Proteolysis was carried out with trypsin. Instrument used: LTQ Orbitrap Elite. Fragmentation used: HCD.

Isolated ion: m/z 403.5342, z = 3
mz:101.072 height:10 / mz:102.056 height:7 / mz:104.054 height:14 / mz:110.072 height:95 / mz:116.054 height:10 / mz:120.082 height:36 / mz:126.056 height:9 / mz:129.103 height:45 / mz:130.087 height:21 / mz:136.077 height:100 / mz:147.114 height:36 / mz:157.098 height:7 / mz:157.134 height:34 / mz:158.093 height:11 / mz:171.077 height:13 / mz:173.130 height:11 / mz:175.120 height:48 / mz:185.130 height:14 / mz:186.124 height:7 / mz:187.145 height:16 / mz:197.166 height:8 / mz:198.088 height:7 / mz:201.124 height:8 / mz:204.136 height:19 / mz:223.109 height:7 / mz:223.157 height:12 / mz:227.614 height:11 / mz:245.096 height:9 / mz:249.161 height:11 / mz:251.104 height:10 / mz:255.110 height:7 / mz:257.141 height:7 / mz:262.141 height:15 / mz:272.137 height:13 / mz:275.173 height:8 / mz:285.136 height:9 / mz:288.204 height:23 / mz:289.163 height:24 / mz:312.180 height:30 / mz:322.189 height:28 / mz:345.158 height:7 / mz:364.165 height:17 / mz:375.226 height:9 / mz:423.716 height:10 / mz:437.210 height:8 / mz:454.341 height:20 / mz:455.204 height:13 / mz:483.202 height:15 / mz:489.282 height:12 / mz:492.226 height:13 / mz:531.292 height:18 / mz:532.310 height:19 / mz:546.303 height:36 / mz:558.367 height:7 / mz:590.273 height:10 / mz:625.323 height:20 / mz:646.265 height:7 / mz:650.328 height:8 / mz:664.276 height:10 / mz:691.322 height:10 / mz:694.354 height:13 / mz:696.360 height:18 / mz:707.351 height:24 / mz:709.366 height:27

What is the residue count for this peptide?
It has 10 residues.

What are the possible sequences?
QSFHYGSLNR
Assignment confidence: 99%
Other possibilities: none

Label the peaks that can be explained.
101.07: a1
110.07: immonium H
120.08: immonium F
136.08: immonium Y
158.09: y1-NH3
175.12: y1
198.09: b2-H2O
272.14: y2-NH3
289.16: y2
345.16: b3-H2O
423.72: y7++
483.20: b4-NH3
489.28: y4
546.30: y5
646.27: b5-NH3
709.37: y6

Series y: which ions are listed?
y1, y2, y4, y5, y6 and y7.